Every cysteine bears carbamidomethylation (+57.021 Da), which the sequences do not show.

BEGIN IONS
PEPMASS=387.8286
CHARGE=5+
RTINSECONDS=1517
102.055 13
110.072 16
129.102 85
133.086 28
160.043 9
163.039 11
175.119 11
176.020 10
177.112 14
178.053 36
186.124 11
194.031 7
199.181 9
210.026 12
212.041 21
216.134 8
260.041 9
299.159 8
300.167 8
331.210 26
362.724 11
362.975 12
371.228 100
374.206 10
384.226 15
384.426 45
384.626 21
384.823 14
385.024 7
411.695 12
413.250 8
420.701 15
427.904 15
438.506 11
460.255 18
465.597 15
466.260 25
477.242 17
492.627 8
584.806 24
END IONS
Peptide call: GKNIKIISKIENHEGVR - very high
Modifications: none
Molecular formula: C84H147N27O25
Matched intensity: 57%
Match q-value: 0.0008
Protein's organism: Homo sapiens
Order not fixed by the main ion series: G1-K2, S8-K9, E11-N12, G15-V16
Fragment annotation: imm E = 102.055, imm H = 110.072, y1 = 175.119, b2 = 186.124, y5++ = 299.159, b3 = 300.167, y3 = 331.210, internal KIE = 371.228, precursor-H2O^5 = 384.226, precursor-NH3^5 = 384.426, precursor-NH3^5 isotope = 384.626, precursor-NH3^5 2nd isotope = 384.823, precursor-NH3^5 3rd isotope = 385.024, y7-H2O++ = 411.695, b4 = 413.250, y7++ = 420.701, y11+++ = 427.904, y4 = 460.255, y12+++ = 465.597, y8++ = 477.242, b13+++ = 492.627, y10++ = 584.806

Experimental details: In terms of species, the sample is from Homo sapiens. Lysates: urea lysis, methanol/chloroform peptide extraction; supernatants acidified. Reduction/alkylation, Oasis HLB SPE. Nano-LC C18 (Poroshell 50 cm), 95 min gradient, Orbitrap Exploris 480 DDA, stepped HCD. Protease: none. Mass spectrometer: Orbitrap Exploris 480.